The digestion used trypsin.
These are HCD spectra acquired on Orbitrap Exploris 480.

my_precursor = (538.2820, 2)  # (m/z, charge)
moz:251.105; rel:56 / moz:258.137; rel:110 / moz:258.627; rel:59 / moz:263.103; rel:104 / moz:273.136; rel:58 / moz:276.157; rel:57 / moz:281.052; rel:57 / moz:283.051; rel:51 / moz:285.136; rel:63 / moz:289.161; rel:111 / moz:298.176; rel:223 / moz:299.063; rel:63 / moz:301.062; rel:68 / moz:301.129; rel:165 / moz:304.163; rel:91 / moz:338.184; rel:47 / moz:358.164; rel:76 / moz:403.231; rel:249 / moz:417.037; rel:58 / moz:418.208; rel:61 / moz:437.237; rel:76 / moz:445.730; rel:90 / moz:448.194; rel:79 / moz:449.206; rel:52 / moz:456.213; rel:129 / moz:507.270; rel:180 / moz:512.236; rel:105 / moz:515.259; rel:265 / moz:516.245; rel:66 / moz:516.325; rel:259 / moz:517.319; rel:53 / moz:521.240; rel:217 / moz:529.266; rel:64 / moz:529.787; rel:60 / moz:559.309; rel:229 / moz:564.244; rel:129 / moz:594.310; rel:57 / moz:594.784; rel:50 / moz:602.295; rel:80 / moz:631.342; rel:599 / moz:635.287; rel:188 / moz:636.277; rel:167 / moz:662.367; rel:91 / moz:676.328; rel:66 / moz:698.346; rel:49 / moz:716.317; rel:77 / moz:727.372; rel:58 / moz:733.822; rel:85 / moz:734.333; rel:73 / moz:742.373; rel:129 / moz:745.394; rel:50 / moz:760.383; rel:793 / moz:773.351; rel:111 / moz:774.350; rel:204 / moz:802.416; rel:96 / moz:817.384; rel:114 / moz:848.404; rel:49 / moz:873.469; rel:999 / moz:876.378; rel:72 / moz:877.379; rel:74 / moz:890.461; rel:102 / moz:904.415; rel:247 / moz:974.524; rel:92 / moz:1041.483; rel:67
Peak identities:
403.231 → y4
631.342 → y6 +DL
760.383 → y7 +E
873.469 → y8 +L
437.237 → y8++
974.524 → y9 +T
742.373 → y7-H2O
298.176 → b3-H2O
358.164 → internal LED
Top candidate: TTLEDLGQAK 90%
Formula: C45H78N12O18 | Monoisotopic mass: 1074.5557 Da | Cleavages seen: 5 of 9 | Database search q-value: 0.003 | Measured neutral mass: 1074.549 Da
Likely co-fragmented peptide: FDYFHSTNSPENR (3+), giving b2 263.103, y2 289.161, y3 418.208, y4 515.259, y7 817.384, y8 904.415